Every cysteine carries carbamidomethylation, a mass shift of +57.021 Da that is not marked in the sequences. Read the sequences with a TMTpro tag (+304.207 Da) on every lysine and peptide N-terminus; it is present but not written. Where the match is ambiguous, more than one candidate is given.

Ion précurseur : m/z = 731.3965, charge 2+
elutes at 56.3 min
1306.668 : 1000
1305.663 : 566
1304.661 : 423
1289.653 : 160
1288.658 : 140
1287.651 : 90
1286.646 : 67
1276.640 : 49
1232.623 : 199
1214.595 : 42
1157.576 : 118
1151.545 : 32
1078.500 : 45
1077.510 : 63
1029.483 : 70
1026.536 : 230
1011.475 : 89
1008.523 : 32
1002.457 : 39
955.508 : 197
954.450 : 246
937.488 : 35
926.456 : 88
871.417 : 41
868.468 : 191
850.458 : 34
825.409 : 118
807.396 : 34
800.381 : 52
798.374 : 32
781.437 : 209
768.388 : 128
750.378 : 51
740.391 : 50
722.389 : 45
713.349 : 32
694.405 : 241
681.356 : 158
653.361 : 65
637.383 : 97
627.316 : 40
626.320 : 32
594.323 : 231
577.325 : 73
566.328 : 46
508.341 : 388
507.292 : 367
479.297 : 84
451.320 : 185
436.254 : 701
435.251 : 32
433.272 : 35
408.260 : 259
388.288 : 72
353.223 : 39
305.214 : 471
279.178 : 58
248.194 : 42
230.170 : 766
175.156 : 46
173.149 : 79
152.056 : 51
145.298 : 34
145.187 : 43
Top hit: MASSSGEGK
Match probability: 99%
Elemental formula: C48[13C]14H106N12[15N]4O21S; Precursor error: -0.4 ppm; Bonds covered: 8 of 8; Source protein: NADPH--cytochrome P450 reductase (POR, P16435); Location: 405-413; Protein's organism: Homo sapiens; Precursor neutral mass: 1460.778 Da; Residues whose order the peaks leave open: none
Interpreted peaks: 305.214 is whole tag | 408.260 is a(1) | 436.254 is b(1) | 451.320 is y(1) | 479.297 is a(2) | 507.292 is b(2) | 508.341 is y(2) | 566.328 is a(3) | 594.323 is b(3) | 637.383 is y(3) | 653.361 is a(4) | 681.356 is b(4) | 694.405 is y(4) | 722.389 is precursor-18(2+) | 740.391 is a(5) | 750.378 is b(5)-18 | 768.388 is b(5) | 781.437 is y(5) | 807.396 is b(6)-18 | 825.409 is b(6) | 850.458 is y(6)-18 | 868.468 is y(6) | 926.456 is a(7) | 937.488 is y(7)-18 | 954.450 is b(7) | 955.508 is y(7) | 1008.523 is y(8)-18 | 1011.475 is b(8) | 1026.536 is y(8)

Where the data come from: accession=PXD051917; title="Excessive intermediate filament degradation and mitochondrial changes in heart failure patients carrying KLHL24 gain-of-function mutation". The material is from Homo sapiens. Protein cleavage by trypsin. The instrument in this experiment was Orbitrap Exploris 480; ions were fragmented by HCD.